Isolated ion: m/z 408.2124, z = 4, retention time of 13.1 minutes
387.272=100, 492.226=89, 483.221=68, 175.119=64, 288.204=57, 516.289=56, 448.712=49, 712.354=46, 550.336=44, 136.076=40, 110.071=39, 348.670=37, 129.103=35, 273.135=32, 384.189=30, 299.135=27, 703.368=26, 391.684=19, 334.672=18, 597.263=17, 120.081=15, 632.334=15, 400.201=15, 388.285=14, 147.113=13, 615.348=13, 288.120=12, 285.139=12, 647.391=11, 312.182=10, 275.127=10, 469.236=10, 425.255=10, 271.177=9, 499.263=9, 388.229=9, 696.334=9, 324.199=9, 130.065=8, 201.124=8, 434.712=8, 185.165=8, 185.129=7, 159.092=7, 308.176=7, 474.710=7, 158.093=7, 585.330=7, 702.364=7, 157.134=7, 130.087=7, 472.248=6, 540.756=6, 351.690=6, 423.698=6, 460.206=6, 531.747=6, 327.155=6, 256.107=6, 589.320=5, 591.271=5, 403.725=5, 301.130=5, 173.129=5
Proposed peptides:
#1 HHGQHVAESPYVLR (confidence 99%)
PTMs: none | Formula: C72H108N24O20 | Calculated mass: 1628.8172 Da | Share of listed intensity explained: 59% | Source protein: Protein O-glucosyltransferase 2 (Poglut2, Q9JHP7) | Measured neutral mass: 1628.820 Da
Interpreted peaks: y1 (175.119), y2 (288.204), y3 (387.272), y4 (550.336), y5 (647.391), y5^2 (324.199), b2 (275.127), b4 (460.206), b5 (597.263), b5^2 (299.135), b6 (696.334), b6^2 (348.670), b7^2 (384.189), b8^2 (448.712), b9^2 (492.226), b10^2 (540.756), y1-NH3 (158.093), y2-NH3 (271.177), b9-H2O^2 (483.221), b10-H2O^2 (531.747), AES internal (288.120), immonium H (110.071), immonium Y (136.076)

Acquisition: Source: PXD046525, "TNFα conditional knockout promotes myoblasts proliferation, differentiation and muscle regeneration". Derived from Mus musculus. Sample conditions: material: primary myoblasts; genotype: floxed control (Tnf flox); time: 2 days differentiation; extract: nuclear protein fraction. Protein digestion was performed with trypsin. MS2 spectra: HCD, acquired on Orbitrap Exploris 480.